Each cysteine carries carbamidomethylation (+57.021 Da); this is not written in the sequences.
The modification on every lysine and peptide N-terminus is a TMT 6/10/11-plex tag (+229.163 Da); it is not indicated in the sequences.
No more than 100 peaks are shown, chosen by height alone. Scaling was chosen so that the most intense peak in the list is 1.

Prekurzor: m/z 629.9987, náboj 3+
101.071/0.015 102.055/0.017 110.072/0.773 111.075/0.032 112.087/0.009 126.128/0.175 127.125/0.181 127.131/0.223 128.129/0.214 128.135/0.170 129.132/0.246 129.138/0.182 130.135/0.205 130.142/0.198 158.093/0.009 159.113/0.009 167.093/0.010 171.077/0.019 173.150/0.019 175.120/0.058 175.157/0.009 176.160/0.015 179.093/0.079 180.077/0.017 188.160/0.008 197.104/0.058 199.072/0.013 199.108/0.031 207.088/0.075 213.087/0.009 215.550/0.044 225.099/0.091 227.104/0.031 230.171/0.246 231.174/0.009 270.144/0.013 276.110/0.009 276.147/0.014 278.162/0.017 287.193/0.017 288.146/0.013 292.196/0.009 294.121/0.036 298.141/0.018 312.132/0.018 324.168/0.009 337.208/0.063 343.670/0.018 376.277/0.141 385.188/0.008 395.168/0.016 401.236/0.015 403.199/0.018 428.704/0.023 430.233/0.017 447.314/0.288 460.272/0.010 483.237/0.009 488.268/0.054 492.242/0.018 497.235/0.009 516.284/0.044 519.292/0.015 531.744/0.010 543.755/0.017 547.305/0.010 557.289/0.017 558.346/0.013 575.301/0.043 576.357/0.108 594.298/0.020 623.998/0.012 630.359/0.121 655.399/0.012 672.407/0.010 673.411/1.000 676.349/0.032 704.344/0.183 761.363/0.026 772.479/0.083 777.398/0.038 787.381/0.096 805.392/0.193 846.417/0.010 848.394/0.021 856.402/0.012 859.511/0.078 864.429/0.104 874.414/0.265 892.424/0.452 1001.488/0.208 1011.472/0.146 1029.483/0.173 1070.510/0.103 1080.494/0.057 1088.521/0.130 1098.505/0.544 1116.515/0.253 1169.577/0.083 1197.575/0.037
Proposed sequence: GNSSETSHSVPEAK
Assignment confidence: 0.99
Modified residues: only the fixed ones
Elemental formula: C73[13C]8H132N20[15N]2O29
Calculated monoisotopic mass: 1886.9740 Da
Precursor mass error: +0.2 ppm
Intensity explained: 88%
Backbone bonds with an ion: 13 of 13
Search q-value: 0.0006
Taxon: Homo sapiens
Order taken from the database: none
Peaks accounted for: 376.277 [y1], 447.314 [y2], 576.357 [y3], 673.411 [y4], 337.208 [y4^2], 772.479 [y5], 859.511 [y6], 287.193 [b1], 401.236 [b2], 488.268 [b3], 575.301 [b4], 704.344 [b5], 805.392 [b6], 892.424 [b7], 1029.483 [b8], 1116.515 [b9], 558.346 [y3-H2O], 655.399 [y4-H2O], 557.289 [b4-H2O], 787.381 [b6-H2O], 874.414 [b7-H2O], 1011.472 [b8-H2O], 1098.505 [b9-H2O], 1197.575 [b10-H2O], 460.272 [a3], 547.305 [a4], 676.349 [a5], 777.398 [a6], 864.429 [a7], 1001.488 [a8], 1088.521 [a9], 623.998 [precursor-H2O^3], 197.104 [SH-CO internal], 199.108 [PE-CO internal], 207.088 [SH-H2O internal], 225.099 [SH internal], 227.104 [PE internal], 294.121 [SHS-H2O internal], 298.141 [PEA internal], 312.132 [SHS internal], 324.168 [HSV internal], 102.055 [imm. E], 110.072 [imm. H], 230.171 [tag ion], 126.128 [reporter ion], 127.125 [reporter ion], 127.131 [reporter ion], 128.129 [reporter ion], 128.135 [reporter ion], 129.132 [reporter ion], 129.138 [reporter ion], 130.135 [reporter ion], 130.142 [reporter ion], 111.075 [imm. H iso1], 231.174 [tag ion iso1]

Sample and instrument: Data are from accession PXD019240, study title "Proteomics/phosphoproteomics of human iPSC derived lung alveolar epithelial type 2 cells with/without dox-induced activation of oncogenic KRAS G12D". The sample under study is from Homo sapiens. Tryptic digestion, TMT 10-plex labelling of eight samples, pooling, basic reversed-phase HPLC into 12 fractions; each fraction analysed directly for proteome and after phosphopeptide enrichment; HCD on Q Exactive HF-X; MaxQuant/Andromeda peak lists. Cleavage enzyme: trypsin. Acquired on Q Exactive HF-X. Charge deconvolution was applied to those fragments whose charge was readable.